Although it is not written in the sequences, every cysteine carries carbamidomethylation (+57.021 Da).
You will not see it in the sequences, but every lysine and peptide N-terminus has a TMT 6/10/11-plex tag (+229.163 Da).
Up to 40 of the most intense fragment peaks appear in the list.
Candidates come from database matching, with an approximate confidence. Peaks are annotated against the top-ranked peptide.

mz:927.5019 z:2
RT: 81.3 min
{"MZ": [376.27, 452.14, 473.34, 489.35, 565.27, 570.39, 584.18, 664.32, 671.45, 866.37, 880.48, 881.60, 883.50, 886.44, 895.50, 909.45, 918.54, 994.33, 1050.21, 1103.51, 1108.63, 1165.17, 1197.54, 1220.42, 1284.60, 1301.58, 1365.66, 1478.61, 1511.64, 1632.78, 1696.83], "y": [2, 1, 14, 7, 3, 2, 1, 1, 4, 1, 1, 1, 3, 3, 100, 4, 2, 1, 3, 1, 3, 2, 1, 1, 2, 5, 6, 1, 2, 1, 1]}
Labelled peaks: 376.27 [y1], 489.35 [y2], 570.39 [b4], 880.48 [y5], 918.54 [precursor-H2O^2+], 1103.51 [b9], 1365.66 [b11]
ID: LGGISSTEEM(+15.99)DLK (0.90)
Formula: C73[13C]8H138N16[15N]2O28S; Monoisotopic mass: 1852.9858 Da; Error: +1.9 ppm; Intensity explained: 12%; Backbone bonds with an ion: 5 of 12; From protein: E3 ubiquitin-protein ligase BRE1B (RNF40, O75150); Taxon: Homo sapiens; Precursor neutral mass: 1852.989 Da; Order not shown by the fragments: L1-I4, S5-E8, M10-D11

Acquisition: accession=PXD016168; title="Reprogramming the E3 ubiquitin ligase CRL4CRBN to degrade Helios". Origin (species): Homo sapiens. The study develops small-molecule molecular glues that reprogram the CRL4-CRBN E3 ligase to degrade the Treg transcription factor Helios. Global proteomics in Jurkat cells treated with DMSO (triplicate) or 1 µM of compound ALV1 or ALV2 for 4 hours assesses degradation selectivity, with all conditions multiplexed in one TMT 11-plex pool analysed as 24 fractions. The proteins underwent trypsin digestion. Which instrument and fragmentation? Orbitrap Fusion Lumos and CID. Low-resolution MS/MS; allow 0.5 m/z on fragment masses.